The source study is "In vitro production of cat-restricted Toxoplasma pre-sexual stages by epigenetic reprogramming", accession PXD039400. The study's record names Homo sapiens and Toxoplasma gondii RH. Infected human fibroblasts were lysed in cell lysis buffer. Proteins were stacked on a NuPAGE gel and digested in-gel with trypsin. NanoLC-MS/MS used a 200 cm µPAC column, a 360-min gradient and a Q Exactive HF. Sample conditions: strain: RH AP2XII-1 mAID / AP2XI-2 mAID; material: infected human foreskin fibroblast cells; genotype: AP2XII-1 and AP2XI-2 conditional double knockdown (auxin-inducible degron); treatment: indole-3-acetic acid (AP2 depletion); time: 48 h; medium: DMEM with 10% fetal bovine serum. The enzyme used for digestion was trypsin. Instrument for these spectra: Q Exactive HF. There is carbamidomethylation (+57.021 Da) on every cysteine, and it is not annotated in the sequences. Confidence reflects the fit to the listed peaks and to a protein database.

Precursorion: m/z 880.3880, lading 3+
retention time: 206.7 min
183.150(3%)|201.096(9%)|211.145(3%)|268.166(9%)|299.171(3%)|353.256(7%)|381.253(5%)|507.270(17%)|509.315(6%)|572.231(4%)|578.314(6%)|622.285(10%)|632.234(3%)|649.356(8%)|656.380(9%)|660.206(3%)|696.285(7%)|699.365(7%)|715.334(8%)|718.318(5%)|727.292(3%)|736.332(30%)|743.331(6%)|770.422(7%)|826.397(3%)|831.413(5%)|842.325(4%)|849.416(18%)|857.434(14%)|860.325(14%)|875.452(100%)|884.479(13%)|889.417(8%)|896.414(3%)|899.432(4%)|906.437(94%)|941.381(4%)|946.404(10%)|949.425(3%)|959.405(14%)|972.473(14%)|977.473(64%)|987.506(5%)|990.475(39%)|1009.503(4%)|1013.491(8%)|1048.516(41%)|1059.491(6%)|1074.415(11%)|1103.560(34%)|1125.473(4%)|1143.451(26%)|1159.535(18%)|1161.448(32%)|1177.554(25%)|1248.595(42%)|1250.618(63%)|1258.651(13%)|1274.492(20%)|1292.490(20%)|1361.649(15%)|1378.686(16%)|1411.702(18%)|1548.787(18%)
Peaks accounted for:
y5: 622.285
y6-H2O: 718.318
b7-H2O: 727.292
y6: 736.332
y7-H2O: 831.413
b8-H2O: 842.325
y7: 849.416
b8: 860.325
y8-NH3: 889.417
y8: 906.437
b9-H2O: 941.381
b9: 959.405
y9: 977.473
y10: 1048.516
b10: 1074.415
b11-H2O: 1143.451
y11-H2O: 1159.535
b11: 1161.448
y11: 1177.554
y12: 1248.595
b12-H2O: 1274.492
b12: 1292.490
Top hit: SLQDEDGDVDSMVAEAAGLNDCLSK
ID confidence: near certain, 99%
Also possible: none
Formula: C105H171N29O46S2; Monoisotopic mass: 2638.1374 Da; Error: +1.8 ppm; Backbone bonds with an ion: 13 of 24; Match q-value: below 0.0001; Residues whose order the peaks leave open: S1-D8, D21-K25